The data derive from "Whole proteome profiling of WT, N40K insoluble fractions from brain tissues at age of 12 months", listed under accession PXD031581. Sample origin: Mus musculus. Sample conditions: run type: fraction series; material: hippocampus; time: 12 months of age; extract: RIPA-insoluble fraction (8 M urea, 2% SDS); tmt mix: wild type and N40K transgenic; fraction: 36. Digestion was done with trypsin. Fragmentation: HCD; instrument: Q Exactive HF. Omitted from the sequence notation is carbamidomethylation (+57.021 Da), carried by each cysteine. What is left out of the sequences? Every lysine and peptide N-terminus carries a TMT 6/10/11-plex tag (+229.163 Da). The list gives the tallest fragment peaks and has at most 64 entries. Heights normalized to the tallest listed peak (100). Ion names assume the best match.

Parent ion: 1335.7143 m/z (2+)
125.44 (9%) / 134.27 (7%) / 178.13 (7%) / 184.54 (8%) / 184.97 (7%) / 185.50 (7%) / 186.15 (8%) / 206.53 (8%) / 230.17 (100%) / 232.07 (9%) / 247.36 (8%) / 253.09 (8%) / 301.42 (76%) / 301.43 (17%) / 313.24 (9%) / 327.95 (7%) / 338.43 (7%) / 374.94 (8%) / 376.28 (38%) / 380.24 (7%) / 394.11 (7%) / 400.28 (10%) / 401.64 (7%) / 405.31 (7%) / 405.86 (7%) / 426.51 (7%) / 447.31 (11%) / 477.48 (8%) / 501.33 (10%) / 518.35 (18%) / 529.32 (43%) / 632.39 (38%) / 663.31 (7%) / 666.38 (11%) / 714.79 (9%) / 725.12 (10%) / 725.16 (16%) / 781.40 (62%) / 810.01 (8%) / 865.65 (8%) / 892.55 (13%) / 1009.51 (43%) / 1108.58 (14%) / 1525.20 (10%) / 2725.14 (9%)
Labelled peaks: [(230.17, "tag ion"), (253.09, "internal HN[Deamidated]"), (376.28, "y1"), (400.28, "b2"), (447.31, "y2"), (501.33, "a3"), (518.35, "y3"), (529.32, "b3"), (632.39, "y4"), (666.38, "b4"), (781.40, "b5"), (892.55, "y6"), (1009.51, "b7"), (1108.58, "b8")]
Interpretation: LGEHN[Deamidated]IDVLEGNEQFINAAK - 99%
Chemical formula: C112[13C]8H190N28[15N]2O38 | Explained intensity: 56% | Bond coverage: 11 of 19 | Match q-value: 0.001 | From protein: Trypsin (P00761) | Order not fixed by the main ion series: L1-G2, I6-D7, L9-Q14, F15-I16